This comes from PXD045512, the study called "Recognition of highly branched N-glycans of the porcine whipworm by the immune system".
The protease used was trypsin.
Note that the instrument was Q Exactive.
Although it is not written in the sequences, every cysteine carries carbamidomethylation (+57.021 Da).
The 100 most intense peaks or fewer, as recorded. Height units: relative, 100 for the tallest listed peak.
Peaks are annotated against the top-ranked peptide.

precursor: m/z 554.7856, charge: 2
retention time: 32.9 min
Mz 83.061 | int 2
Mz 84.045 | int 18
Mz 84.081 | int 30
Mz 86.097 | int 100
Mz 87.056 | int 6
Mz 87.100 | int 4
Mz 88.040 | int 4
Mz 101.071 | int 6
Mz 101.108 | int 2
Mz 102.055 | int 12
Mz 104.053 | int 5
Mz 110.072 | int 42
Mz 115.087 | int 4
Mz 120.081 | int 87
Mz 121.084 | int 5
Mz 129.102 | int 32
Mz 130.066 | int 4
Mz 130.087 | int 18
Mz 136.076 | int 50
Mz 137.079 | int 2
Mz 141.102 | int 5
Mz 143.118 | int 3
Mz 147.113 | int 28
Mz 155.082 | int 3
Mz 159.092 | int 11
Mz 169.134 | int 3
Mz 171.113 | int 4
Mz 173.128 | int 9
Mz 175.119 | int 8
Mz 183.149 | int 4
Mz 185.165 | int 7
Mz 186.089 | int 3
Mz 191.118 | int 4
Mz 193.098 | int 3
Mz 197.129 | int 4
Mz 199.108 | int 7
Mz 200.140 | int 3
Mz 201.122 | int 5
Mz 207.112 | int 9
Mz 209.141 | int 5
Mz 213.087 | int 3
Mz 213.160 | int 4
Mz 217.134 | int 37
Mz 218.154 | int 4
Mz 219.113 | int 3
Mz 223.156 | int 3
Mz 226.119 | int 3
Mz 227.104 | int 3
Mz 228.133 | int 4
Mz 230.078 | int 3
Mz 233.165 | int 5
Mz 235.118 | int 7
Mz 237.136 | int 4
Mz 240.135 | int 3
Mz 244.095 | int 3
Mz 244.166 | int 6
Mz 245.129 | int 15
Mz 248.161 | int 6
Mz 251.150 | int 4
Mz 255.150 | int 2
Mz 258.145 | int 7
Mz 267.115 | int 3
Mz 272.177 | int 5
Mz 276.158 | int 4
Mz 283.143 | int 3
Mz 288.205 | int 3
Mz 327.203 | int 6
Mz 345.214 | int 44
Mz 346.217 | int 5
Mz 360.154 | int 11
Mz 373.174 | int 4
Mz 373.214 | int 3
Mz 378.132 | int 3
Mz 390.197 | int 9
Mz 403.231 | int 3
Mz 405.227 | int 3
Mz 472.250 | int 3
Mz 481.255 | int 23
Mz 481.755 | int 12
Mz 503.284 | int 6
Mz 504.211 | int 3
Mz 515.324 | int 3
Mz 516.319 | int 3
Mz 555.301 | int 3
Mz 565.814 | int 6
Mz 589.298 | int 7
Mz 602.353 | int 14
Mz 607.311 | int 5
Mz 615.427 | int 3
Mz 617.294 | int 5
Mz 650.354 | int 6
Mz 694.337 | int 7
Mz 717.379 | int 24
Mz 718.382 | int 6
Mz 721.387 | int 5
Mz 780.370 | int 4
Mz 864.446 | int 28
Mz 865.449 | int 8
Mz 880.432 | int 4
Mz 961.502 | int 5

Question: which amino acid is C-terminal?
Lysine, symbol K.

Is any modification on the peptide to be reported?
None to report.

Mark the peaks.
* 147.113 = y1
* 248.161 = y2
* 345.214 = y3
* 515.324 = y5
* 602.353 = y6
* 717.379 = y7
* 864.446 = y8
* 961.502 = y9
* 481.255 = y9²⁺
* 245.129 = b2
* 129.102 = y1-H2O
* 130.087 = y1-NH3
* 327.203 = y3-H2O
* 472.250 = y9-H2O²⁺
* 217.134 = a2
* 143.118 = internal GL-CO
* 171.113 = internal GL
* 199.108 = internal PT
* 240.135 = internal SGL-H2O
* 258.145 = internal SGL
* 360.154 = internal PFD
* 373.174 = internal DSGL
* 504.211 = internal PFDSG
* 617.294 = internal PFDSGL
* 84.081 = imm(K-NH3)
* 86.097 = imm(L/I)
* 88.040 = imm(D)
* 101.108 = imm(K)
* 120.081 = imm(F)
* 87.100 = imm(L/I) isotope
* 121.084 = imm(F) isotope
* 346.217 = y3 isotope
* 481.755 = y9²⁺ isotope
* 718.382 = y7 isotope
* 865.449 = y8 isotope

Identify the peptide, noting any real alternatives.
FPFDSGLPTK
How sure: 99%

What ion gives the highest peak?
m/z 86.097 is due to imm(L/I), that is, the immonium ion of leucine or isoleucine.

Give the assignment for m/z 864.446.
Identity of m/z 864.446: y8 - the last 8 residues (FDSGLPTK), charge 1+.

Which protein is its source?
Uncharacterized protein (M513_01326, A0A085NS14), residues 176 to 185.